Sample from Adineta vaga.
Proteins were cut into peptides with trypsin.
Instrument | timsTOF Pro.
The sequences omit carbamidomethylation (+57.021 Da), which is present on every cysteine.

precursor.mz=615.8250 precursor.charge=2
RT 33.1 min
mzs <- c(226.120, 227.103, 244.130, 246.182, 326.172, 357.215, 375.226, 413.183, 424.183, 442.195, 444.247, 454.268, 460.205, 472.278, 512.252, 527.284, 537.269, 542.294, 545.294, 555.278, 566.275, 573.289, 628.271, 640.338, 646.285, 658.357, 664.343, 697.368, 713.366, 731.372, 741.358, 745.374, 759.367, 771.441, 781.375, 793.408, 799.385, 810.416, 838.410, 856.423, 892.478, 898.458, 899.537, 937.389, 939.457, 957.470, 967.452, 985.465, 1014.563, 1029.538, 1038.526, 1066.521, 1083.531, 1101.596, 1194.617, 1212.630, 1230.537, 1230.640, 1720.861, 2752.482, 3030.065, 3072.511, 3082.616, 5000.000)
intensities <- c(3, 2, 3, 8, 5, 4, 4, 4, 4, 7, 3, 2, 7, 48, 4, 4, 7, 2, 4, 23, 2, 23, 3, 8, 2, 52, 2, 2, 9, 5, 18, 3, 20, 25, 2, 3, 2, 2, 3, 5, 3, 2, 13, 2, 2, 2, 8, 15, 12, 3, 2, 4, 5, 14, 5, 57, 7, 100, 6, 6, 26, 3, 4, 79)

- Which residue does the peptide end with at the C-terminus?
  Lysine, written K.

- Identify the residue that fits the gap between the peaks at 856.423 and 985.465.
  Observed 129.042, residue mass 129.043, matched to glutamate (E).

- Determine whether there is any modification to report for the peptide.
  None.

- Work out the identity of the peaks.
  246.182 is y2 | 375.226 is y3 | 472.278 is y4 | 658.357 is y5 | 771.441 is y6 | 899.537 is y7 | 1014.563 is y8 | 1101.596 is y9 | 460.205 is b4 | 573.289 is b5 | 759.367 is b6 | 856.423 is b7 | 985.465 is b8 | 357.215 is y3-H2O | 454.268 is y4-H2O | 542.294 is y9-H2O++ | 442.195 is b4-H2O | 555.278 is b5-H2O | 741.358 is b6-H2O | 838.410 is b7-H2O | 967.452 is b8-H2O | 1066.521 is b9-H2O | 545.294 is a5 | 731.372 is a6 | 957.470 is a8 | 1230.640 is precursor | 227.103 is int(PE) | 244.130 is int(DK) | 326.172 is int(PEV) | 413.183 is int(WPE) | 444.247 is int(SDKI) | 512.252 is int(WPEV)

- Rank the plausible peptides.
  ESDKIWPEVK
Assignment confidence: secure, 99%